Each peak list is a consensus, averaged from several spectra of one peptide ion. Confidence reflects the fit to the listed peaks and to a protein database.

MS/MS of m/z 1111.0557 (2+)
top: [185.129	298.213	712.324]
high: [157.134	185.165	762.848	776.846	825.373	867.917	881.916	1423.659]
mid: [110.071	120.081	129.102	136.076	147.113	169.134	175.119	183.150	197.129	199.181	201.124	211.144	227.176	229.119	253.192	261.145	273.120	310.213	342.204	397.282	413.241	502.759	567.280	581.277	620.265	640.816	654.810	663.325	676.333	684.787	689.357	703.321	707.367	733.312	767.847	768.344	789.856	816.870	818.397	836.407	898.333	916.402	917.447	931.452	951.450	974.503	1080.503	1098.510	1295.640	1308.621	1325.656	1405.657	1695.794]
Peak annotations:
261.145	y2 +IE
951.450	y8
1098.510	y9 +F
1695.794	y15
185.129	b2 +AI
298.213	b3 +L
397.282	b4 +V
1423.659	b13
342.204	y3-H2O
1080.503	y9-H2O
1308.621	y11-H2O
1405.657	b13-H2O
157.134	a2
273.120	int(SGQ)
310.213	int(PLV)
120.081	F immonium
Suggested sequence: AILVESGQPVEFDEPLVVIE with a potassium ion in place of a proton (+37.956 Da) (unlocalised) - fairly high

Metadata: Biological source: Escherichia coli. The fragmentation method was HCD.